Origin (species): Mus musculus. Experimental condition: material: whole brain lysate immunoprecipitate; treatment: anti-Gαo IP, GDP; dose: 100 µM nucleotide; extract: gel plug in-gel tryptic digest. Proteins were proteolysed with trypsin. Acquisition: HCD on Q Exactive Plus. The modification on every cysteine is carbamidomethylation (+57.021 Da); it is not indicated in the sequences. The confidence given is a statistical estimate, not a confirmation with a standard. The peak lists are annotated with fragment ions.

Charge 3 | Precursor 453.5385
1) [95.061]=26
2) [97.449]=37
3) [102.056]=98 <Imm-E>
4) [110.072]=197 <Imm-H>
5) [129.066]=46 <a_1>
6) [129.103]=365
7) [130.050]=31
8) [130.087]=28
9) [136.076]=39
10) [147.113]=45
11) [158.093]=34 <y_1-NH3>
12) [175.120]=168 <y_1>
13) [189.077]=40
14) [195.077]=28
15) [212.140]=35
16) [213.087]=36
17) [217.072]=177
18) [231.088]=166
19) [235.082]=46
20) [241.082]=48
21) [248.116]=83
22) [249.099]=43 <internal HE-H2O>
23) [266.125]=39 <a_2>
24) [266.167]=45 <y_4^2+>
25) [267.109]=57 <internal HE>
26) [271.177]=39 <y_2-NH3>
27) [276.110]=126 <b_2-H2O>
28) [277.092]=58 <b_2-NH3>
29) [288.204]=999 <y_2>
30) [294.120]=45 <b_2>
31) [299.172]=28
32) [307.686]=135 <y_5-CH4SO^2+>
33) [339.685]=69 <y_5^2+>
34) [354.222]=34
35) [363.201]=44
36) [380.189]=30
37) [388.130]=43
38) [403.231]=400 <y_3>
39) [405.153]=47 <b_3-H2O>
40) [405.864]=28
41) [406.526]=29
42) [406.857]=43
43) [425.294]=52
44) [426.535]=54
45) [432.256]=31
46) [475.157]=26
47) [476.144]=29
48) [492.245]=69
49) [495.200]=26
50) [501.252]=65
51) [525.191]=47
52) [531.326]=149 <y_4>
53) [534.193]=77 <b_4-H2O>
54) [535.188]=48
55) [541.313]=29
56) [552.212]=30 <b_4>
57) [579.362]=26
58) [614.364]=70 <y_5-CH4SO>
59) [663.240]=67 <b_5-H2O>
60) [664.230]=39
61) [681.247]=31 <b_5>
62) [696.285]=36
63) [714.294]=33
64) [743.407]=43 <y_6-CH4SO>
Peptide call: (ac)-NHEEEM(ox)KDLR - 90%
Modifications: acetylation on the N-terminus and oxidation on M6 | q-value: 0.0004 | Protein match: Keratin, type I cytoskeletal 10 (KRT10, P13645) | Position in protein: 286-295 | Precursor neutral mass: 1357.594 Da | Stretches of unproven order: N1-H2